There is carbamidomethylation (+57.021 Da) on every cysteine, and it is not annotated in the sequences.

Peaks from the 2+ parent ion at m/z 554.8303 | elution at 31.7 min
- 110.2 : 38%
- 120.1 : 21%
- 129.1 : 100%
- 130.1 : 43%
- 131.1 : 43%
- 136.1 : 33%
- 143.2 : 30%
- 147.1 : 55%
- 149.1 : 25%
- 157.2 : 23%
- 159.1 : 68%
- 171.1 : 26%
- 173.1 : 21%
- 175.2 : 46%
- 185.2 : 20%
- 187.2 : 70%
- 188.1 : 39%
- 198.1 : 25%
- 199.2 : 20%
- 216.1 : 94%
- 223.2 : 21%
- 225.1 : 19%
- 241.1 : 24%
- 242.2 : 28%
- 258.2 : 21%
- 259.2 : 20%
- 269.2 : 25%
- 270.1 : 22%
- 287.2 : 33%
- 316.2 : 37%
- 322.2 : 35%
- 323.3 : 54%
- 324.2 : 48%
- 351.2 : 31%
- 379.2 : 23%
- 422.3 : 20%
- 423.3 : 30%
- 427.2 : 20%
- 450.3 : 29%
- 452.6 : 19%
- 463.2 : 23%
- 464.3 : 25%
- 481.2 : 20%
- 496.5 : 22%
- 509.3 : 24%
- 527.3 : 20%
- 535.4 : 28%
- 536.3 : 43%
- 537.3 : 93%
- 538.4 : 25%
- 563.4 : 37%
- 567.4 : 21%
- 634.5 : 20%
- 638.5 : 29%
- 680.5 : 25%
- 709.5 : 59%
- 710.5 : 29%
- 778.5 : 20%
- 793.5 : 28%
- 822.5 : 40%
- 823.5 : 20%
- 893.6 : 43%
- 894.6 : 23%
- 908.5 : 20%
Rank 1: NTALAAAHVIK
How sure: 0.99
Modified residues: none
Matched intensity: 32%
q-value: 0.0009
Protein: Uncharacterized protein (Tb05.27M3.474, Q57Z60)
Location: 4334-4344
Neutral mass: 1107.646 Da
Order not fixed by the main ion series: N1-T2, H8-I10
Explained peaks:
mz,ion
110.2,H immonium
129.1,y1-H2O
147.1,y1
198.1,b2-H2O
216.1,b2
242.2,y2-H2O
269.2,b3-H2O
287.2,b3
496.5,y4
567.4,y5
638.5,y6
709.5,y7
710.5,y7 iso1
822.5,y8
823.5,y8 iso1
893.6,y9
894.6,y9 iso1

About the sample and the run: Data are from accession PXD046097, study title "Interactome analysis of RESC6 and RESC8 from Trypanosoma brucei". Taxon: Trypanosoma brucei. The sample: strain: procyclic form 29-13; material: mitochondrial extract; extract: streptavidin pulldown of biotinylated proteins; genotype: RESC8-TurboID, RESC14 RNAi. Enzyme: trypsin. The mass spectrometer used was Orbitrap Fusion Lumos, with HCD as the fragmentation method. Fragments were measured at unit resolution, so match them within 0.5 m/z.